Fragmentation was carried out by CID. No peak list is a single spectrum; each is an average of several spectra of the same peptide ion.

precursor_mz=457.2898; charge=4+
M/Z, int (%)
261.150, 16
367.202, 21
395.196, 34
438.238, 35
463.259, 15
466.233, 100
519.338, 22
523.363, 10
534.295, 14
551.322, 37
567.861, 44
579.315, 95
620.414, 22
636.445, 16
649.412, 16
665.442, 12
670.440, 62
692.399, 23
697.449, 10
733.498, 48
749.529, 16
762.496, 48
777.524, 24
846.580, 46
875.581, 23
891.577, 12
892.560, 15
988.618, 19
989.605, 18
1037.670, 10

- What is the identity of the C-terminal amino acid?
  K, that is, lysine.

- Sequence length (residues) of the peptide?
  It has 17 residues.

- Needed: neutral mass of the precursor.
  1825.130 Da [(m/z − 1.00728) × 4].

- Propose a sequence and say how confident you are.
  SGLHALLPALRPLLINK (99%)

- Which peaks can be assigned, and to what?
  b5 (466.233); b6 (579.315); y10(2+) (567.861); a6 (551.322); a5 (438.238); b4 (395.196); b7 (692.399); y9(2+) (519.338); a4 (367.202); y2 (261.150); y9 (1037.670); y6 (697.449)

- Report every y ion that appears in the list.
  y2, y6, y9 and y10.

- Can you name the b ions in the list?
  b4, b5, b6 and b7.

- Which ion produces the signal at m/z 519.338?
  m/z 519.338 is due to y9(2+), that is, the last 9 residues (ALRPLLINK), charge 2+.